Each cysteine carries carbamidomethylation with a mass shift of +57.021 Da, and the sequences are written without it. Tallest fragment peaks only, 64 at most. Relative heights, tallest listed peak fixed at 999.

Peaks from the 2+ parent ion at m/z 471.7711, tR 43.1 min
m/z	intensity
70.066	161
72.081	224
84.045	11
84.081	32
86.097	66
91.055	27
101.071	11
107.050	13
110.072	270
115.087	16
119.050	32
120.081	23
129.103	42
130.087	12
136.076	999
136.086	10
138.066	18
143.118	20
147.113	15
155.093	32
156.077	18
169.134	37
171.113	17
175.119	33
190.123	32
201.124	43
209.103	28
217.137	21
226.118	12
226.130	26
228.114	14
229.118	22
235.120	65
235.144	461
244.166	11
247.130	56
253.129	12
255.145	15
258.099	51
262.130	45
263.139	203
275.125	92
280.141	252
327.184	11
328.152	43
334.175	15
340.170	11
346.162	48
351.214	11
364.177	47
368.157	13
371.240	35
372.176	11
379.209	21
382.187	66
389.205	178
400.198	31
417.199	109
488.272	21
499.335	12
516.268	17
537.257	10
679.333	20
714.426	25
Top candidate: VETNKPVR
ID confidence: outside chance
Other contenders: nothing close
Measured neutral mass: 941.528 Da
Annotation: 70.07 = imm(P), 72.08 = imm(V), 84.05 = imm(E-H2O), 84.08 = imm(K-NH3), 175.12 = y(1), 201.12 = a(2), 229.12 = b(2), 371.24 = y(3), 499.34 = y(4), 714.43 = y(6)

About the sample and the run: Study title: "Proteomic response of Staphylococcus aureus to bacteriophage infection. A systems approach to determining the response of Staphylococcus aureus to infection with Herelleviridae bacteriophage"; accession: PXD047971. The sample material stems from Staphylococcus aureus. Sample conditions: strain: SA191REV (sequence type 239); material: cells; medium: LB. Digested with trypsin. Which instrument? Q Exactive HF.